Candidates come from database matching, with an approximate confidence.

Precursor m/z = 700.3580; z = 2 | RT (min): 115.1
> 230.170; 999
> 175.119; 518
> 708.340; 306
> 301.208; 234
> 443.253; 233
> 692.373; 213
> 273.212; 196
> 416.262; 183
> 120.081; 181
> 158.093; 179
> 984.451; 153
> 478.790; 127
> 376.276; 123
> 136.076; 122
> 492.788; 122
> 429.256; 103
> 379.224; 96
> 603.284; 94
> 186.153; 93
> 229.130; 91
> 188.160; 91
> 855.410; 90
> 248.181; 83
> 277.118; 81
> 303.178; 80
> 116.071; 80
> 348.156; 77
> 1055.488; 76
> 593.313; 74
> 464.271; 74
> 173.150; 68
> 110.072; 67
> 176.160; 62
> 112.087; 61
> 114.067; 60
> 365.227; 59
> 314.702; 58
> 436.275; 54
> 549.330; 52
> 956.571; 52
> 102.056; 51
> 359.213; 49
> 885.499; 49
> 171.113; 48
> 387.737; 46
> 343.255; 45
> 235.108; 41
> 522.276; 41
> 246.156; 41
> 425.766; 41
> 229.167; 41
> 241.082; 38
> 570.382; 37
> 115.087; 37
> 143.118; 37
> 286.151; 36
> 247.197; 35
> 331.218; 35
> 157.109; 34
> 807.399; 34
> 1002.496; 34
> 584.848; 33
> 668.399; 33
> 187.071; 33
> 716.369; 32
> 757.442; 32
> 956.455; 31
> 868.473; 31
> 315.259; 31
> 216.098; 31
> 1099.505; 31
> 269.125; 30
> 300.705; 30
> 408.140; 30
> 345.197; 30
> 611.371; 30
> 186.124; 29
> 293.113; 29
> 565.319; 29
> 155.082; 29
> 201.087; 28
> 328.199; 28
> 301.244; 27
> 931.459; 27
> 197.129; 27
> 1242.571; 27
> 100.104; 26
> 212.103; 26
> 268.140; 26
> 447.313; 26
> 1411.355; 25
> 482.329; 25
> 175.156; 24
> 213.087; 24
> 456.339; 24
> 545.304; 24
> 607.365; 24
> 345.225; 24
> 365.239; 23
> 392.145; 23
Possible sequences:
- [TMT6plex]-AYEDFEAVAR (confident, 99%)
PTMs: a TMT 6/10/11-plex tag on the N-terminus
Elemental formula: C60[13C]4H95N14[15N]O20
Mass error: +2.3 ppm
Bond coverage: 9 of 9
Precursor neutral mass: 1398.701 Da
Matched peaks:
immonium E	102.056
immonium R-NH3	112.087
immonium F	120.081
immonium Y	136.076
y1-H2O	157.109
y1-NH3	158.093
y1	175.119
y2-NH3	229.130
whole tag	230.170
y2	246.156
a1	273.212
b1	301.208
y3-NH3	328.199
y3	345.225
int. FEA	348.156
int. EDF	392.145
int. YED	408.140
y4	416.262
a2	436.275
b2	464.271
y5	545.304
a3	565.319
b3	593.313
y6	692.373
b4	708.340
y7	807.399
b5	855.410
a6	956.455
b6	984.451
b7	1055.488
y9	1099.505

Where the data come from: In terms of species, the sample is from Emiliania huxleyi. Proteins were cut into peptides with trypsin. The mass spectrometer used was Q Exactive HF, with HCD as the fragmentation method.